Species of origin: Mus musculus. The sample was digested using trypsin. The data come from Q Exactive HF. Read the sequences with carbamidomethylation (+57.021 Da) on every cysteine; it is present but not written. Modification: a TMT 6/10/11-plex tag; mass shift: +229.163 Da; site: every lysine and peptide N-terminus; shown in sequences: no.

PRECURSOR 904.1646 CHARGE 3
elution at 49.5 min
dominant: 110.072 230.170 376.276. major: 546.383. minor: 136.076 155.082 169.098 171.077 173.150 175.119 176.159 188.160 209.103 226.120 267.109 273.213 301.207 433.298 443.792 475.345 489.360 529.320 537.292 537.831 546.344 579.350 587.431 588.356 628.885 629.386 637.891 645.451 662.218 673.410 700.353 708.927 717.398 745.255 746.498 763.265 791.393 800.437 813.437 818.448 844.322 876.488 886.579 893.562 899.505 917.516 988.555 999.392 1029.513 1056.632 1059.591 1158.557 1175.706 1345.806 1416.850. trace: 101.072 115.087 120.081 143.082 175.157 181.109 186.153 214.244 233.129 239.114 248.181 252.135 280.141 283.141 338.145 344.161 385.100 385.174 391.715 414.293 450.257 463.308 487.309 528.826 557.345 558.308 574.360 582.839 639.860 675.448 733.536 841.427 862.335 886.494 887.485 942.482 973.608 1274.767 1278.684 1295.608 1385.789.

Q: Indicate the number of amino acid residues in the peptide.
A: Length: 18 residues.

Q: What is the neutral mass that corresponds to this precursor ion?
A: The m/z less the proton mass (1.00728), all multiplied by 3, is 2709.472 Da.

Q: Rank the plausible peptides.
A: KALDSTTVAAHESEIYCK
Confidence in the match: very strong, 99%

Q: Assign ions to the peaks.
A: 230.170 intact tag, 110.072 immonium H, 376.276 y1, 588.356 b7^2, 673.410 b9^2, 529.320 b6-NH3^2, 886.579 b4, 136.076 immonium Y, 443.792 b4^2, 537.831 b6^2, 579.350 b7-H2O^2, 637.891 b8^2, 1345.806 b9, 708.927 b10^2, 629.386 b8-H2O^2+i, 1416.850 b10, 876.488 b13-H2O^2, 628.885 b8-H2O^2, 587.431 b1, 1175.706 b7, 1274.767 b8, 280.141 AAH internal, 338.145 AHE internal, 487.309 b5^2, 528.826 b6-H2O^2, 973.608 b5